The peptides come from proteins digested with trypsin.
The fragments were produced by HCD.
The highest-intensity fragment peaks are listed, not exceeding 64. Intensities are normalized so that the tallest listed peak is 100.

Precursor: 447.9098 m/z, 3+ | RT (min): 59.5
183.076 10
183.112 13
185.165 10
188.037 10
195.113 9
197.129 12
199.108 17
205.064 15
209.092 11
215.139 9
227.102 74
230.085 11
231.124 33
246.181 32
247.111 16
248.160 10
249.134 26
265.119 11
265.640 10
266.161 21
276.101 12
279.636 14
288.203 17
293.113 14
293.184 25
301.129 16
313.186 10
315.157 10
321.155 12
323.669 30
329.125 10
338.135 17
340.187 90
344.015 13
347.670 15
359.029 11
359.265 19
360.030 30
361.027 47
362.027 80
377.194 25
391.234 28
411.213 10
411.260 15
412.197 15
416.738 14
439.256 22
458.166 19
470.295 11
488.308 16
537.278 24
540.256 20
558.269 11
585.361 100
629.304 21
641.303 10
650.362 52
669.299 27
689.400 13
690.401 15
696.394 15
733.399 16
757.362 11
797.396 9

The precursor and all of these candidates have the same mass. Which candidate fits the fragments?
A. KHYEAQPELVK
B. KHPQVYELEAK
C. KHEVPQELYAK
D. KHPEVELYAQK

KHYEAQPELVK (A). Matches among the b and y ions: 11 for A, 1 for B, 1 for C and 1 for D.

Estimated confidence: 99%
What each peak is: y2 = 246.181 | b2-NH3 = 249.134 | b2 = 266.161 | b4^2 = 279.636 | y5^2 = 293.184 | b5^2 = 315.157 | int(PEL) = 340.187 | y3 = 359.265 | b3-H2O = 411.213 | b3-NH3 = 412.197 | int(PELV) = 439.256 | y4-H2O = 470.295 | y4 = 488.308 | b4-H2O = 540.256 | b4 = 558.269 | y5 = 585.361 | b5 = 629.304 | y6-NH3 = 696.394 | b6 = 757.362